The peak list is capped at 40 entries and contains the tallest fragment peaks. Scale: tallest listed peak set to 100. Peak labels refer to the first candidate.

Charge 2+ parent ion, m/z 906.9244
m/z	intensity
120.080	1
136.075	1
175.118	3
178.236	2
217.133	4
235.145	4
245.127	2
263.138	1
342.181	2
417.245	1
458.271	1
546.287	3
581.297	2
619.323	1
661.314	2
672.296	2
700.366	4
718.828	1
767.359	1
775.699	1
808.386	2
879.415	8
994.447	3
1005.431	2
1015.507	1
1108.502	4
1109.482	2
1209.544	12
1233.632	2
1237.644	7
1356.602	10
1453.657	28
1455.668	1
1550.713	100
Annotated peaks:
- 175.12: y1
- 417.25: y3
- 546.29: y4
- 661.31: y5
- 808.39: y6
- 879.42: y7
- 994.45: y8
- 1108.50: y9
- 1209.54: y10
- 1356.60: y11
- 1453.66: y12
- 1550.71: y13
- 263.14: b2
- 718.83: y12-17^2+
- 245.13: b2-18
- 342.18: b3-18
- 235.15: a2
- 672.30: int. PPFTND
- 120.08: F immonium
- 136.08: Y immonium
Likeliest peptide: YVPPFTNDAFDELER - almost certain, 99%
PTMs: none
Elemental formula: C83H117N19O27
Calculated monoisotopic mass: 1811.8366 Da
Backbone bonds with an ion: 12 of 14
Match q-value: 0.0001
Organism: Trichoplusia ni
Measured neutral mass: 1811.834 Da
Order not fixed by the main ion series: Y1-V2, L13-E14

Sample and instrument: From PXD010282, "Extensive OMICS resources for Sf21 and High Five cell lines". Species in the dataset: Spodoptera frugiperda and Trichoplusia ni. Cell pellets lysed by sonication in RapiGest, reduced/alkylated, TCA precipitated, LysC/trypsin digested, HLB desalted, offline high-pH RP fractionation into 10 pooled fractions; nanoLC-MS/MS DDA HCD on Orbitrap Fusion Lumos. Sample details: strain: High Five; material: cells; extract: tryptic peptides, high pH reversed-phase prefractionated; method: MaxQuant Andromeda peak list, HCD FTMS. The sample was digested using trypsin. Fragment m/z values are singly charged equivalents where a charge could be assigned, and as recorded otherwise.